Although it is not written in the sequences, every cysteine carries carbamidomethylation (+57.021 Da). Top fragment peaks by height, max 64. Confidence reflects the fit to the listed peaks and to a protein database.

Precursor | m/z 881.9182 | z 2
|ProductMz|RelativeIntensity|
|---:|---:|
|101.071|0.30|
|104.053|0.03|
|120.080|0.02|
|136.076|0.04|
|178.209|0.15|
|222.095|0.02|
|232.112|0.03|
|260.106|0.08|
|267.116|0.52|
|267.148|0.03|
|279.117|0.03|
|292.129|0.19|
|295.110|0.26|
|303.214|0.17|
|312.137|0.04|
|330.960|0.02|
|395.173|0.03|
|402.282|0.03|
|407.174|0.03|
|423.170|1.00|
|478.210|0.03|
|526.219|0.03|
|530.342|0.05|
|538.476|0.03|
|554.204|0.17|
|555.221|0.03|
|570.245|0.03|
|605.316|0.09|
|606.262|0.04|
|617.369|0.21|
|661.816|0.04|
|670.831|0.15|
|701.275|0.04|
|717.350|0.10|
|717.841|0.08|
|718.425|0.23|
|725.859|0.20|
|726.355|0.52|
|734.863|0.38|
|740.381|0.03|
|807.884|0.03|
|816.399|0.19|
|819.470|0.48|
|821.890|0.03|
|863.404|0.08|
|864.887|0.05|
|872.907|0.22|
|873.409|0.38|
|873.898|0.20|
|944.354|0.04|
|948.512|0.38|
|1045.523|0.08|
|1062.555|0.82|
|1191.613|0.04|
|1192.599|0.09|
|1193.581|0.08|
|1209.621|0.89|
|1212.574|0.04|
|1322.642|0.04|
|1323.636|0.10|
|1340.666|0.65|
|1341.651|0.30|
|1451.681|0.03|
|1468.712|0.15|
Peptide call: MYQMFNETTSQVRK, very strong, 99%
Modified residues: none | Elemental formula: C75H119N21O24S2 | Monoisotopic mass: 1761.8178 Da | Mass error: +2.3 ppm | Bond coverage: 12 of 13 | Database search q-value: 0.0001 | Residues the ladder does not order: R13-K14
Peak labels:
y2: 303.21
y3: 402.28
y4: 530.34
y5: 617.37
y6: 718.43
y7: 819.47
y8: 948.51
y9: 1062.56
y10: 1209.62
y10^2: 605.32
y11: 1340.67
y11^2: 670.83
y12: 1468.71
y12^2: 734.86
y13^2: 816.40
b2: 295.11
b3: 423.17
b4: 554.20
b5: 701.28
b7: 944.35
y9-NH3: 1045.52
y10-H2O: 1191.61
y10-NH3: 1192.60
y11-H2O: 1322.64
y11-NH3: 1323.64
y11-H2O^2: 661.82
y12-NH3: 1451.68
y12-H2O^2: 725.86
y12-NH3^2: 726.36
y13-NH3^2: 807.88
a2: 267.12
a3: 395.17
a4: 526.22
parent-H2O^2: 872.91
parent-NH3^2: 873.41
int QM-CO: 232.11
int QM: 260.11
int MF: 279.12
int YQ: 292.13
int QMF: 407.17
int YQMF: 570.25
immonium Q: 101.07
immonium M: 104.05
immonium F: 120.08
immonium Y: 136.08
parent-NH3^2 M+1: 873.90
y11 M+1: 1341.65

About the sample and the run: Sample conditions: run type: standard; material: synthetic tryptic peptide pool. Setup: Orbitrap Fusion ETD, HCD. Source: synthetic peptides.